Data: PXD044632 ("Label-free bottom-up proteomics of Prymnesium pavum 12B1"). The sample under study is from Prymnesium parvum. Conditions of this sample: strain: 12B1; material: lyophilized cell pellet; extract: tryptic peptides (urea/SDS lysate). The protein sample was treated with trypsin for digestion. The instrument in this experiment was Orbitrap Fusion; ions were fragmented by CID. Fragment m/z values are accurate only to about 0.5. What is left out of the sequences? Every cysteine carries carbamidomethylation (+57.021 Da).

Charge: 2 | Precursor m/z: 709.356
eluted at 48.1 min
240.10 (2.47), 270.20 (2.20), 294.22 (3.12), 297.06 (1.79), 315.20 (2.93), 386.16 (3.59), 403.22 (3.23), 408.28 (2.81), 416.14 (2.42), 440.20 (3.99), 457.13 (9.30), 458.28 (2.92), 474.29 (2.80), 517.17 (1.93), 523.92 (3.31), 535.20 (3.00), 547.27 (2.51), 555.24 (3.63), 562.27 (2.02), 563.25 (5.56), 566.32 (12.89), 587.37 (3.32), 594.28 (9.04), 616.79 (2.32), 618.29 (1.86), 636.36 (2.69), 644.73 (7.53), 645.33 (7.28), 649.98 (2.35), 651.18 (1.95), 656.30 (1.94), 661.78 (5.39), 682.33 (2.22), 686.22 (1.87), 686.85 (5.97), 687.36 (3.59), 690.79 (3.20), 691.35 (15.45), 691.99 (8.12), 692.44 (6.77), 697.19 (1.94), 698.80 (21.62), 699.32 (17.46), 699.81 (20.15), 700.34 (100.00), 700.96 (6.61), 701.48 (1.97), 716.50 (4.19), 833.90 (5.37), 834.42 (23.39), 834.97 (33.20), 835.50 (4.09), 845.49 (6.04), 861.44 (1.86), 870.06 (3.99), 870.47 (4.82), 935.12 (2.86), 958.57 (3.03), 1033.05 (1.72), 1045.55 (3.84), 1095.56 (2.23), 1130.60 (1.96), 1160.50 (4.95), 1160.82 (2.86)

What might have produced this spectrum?
1. EKDSIEELAAGQK, 0.99

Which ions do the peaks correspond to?
b2-H2O = 240.10 | y6 2+ = 294.22 | y3-NH3 = 315.20 | y4-NH3 = 386.16 | y4 = 403.22 | y5-NH3 = 457.13 | y5-NH3 isotope = 458.28 | y5 = 474.29 | b5-H2O = 555.24 | y6 = 587.37 | y7-NH3 = 699.32 | p-H2O 2+ = 700.34 | y7 = 716.50 | y8 = 845.49 | y9 = 958.57 | y10 = 1045.55 | y11 = 1160.50

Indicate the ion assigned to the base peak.
Peak m/z 700.34 -> p-H2O 2+: the whole peptide after loss of water.

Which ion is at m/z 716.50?
The m/z 716.50 peak is y7, meaning the last 7 residues (ELAAGQK), charge 1+.

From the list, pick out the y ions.
y4, y5, y6, y7, y8, y9, y10 and y11.